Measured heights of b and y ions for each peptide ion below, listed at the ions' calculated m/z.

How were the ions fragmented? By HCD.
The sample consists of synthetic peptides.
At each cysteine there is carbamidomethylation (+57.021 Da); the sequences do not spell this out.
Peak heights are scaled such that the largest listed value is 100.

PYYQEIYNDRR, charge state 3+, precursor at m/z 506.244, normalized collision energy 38
166.114 21 y2++
175.119 56 y1
223.627 1 y3++
261.123 30 b2
280.649 2 y4++
331.220 59 y2
362.180 8 y5++
418.722 28 y6++
424.187 4 b3
446.247 2 y3
483.244 14 y7++
547.273 31 y8++
552.245 3 b4
560.290 4 y4
628.805 100 y9++
710.336 82 y10++
723.353 6 y5
836.437 3 y6
965.480 3 y7
1093.538 2 y8

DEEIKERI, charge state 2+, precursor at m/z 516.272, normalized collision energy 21
132.102 5 y1
245.077 35 b2
288.203 11 y2
329.716 4 y5++
374.119 56 b3
394.237 54 y6++
417.246 25 y3
450.725 30 b7++
458.759 100 y7++
487.203 16 b4
545.341 52 y4
658.425 37 y5
744.341 3 b6
787.467 17 y6

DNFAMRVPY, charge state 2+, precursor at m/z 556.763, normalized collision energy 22
182.081 4 y1
230.077 49 b2
279.134 100 y2
368.166 3 b6++
377.146 27 b3
378.202 8 y3
417.700 3 b7++
442.228 17 y7++
448.183 14 b4
466.226 10 b8++
499.250 2 y8++
534.303 19 y4
579.223 2 b5
665.344 46 y5
735.324 9 b6
736.381 53 y6
834.393 62 b7
883.449 26 y7

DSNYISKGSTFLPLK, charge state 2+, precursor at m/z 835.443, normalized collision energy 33
147.113 26 y1
203.066 5 b2
260.197 14 y2
317.109 39 b3
357.250 100 y3
433.206 1 b8++
470.334 12 y4
480.173 47 b4
495.803 1 y9++
539.319 4 y10++
593.257 10 b5
595.861 4 y11++
617.402 4 y5
677.392 5 y12++
680.289 3 b6
718.450 3 y6
734.414 2 y13++
777.930 2 y14++
805.482 4 y7
862.503 29 y8
865.405 3 b8
952.437 1 b9
990.598 12 y9
1053.485 4 b10
1077.630 48 y10
1190.714 18 y11
1200.553 4 b11
1313.637 5 b12
1353.778 3 y12

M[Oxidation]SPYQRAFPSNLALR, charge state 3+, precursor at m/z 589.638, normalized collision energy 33
175.119 11 y1
235.075 12 b2
288.203 2 y2
332.127 1 b3
359.240 5 y3
385.730 8 y7++
390.179 1 b6++
425.697 3 b7++
459.264 1 y8++
472.324 4 y4
499.232 1 b8++
572.833 3 y10++
586.367 7 y5
636.862 13 y11++
673.399 11 y6
718.394 19 y12++
740.356 1 b13++
766.920 100 y13++
770.452 33 y7
810.436 13 y14++
850.388 3 b7
917.520 3 y8
988.557 3 y9
997.456 3 b8

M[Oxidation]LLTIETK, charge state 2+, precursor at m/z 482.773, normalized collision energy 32
147.113 20 y1
245.647 1 y4++
248.160 88 y2
261.127 48 b2
296.171 1 y5++
352.713 1 y6++
374.211 34 b3
377.203 30 y3
475.258 4 b4
490.287 28 y4
588.343 1 b5
591.335 83 y5
704.419 100 y6
717.385 1 b6
817.503 17 y7

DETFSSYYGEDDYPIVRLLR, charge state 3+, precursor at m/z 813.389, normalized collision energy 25
175.119 11 y1
245.077 46 b2
346.124 51 b3
515.332 30 y8++
572.846 11 y9++
630.359 10 y10++
723.391 65 y12++
804.923 68 y13++
886.454 41 y14++
929.970 56 y15++
973.486 100 y16++
1047.021 50 y17++
1097.544 29 y18++

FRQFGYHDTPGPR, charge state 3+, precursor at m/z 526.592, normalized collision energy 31
175.119 5 y1
213.627 4 y4++
264.150 1 y5++
272.172 2 y2
304.177 4 b2
318.666 2 b5++
329.193 5 y3
390.193 37 y7++
400.198 1 b6++
426.246 69 y4
432.235 4 b3
468.727 28 b7++
471.725 3 y8++
500.236 4 y9++
526.241 100 b8++
527.294 57 y5
573.770 3 y10++
576.765 29 b9++
579.304 4 b4
625.291 3 b10++
636.325 23 b5
637.799 2 y11++
642.321 72 y6
653.802 9 b11++
779.379 12 y7
799.389 73 b6
936.448 2 b7
942.443 1 y8
1051.474 2 b8

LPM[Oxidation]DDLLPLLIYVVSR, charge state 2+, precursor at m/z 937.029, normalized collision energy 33
175.119 4 y1
211.144 9 b2
262.151 4 y2
358.180 1 b3
361.219 4 y3
460.288 4 y4
473.206 3 b4
530.332 1 y9++
588.233 18 b5
623.351 9 y5
701.317 14 b6
736.435 7 y6
814.401 3 b7
849.519 6 y7
880.487 4 y15++
911.454 1 b8
962.603 3 y8
1024.538 1 b9
1059.656 100 y9
1137.622 1 b10
1172.740 20 y10
1285.824 8 y11
1400.851 5 y12
1515.878 7 y13
1662.913 2 y14

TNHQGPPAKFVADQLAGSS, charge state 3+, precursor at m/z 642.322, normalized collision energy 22
106.050 2 y1
193.082 22 y2
216.098 8 b2
250.103 11 y3
318.148 1 b6++
321.140 11 y4
353.157 4 b3
434.225 3 y5
466.241 2 b9++
481.215 6 b4
538.237 7 b5
539.775 3 b10++
589.309 8 b11++
624.828 5 b12++
635.290 1 b6
682.341 11 b13++
746.371 100 b14++
748.347 1 y8
802.913 63 b15++
838.431 56 b16++
847.416 1 y9
866.942 50 b17++
910.458 11 b18++
931.474 2 b9
994.484 1 y10
1078.543 1 b10
1177.611 2 b11
1248.648 2 b12

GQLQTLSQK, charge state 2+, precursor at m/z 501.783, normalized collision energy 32
147.113 12 y1
186.087 100 b2
238.147 1 y4++
275.171 7 y2
299.171 16 b3
352.701 1 y6++
362.203 41 y3
409.243 3 y7++
427.230 1 b4
475.287 16 y4
528.278 1 b5
576.335 50 y5
641.362 1 b6
704.394 35 y6
728.394 1 b7
817.478 55 y7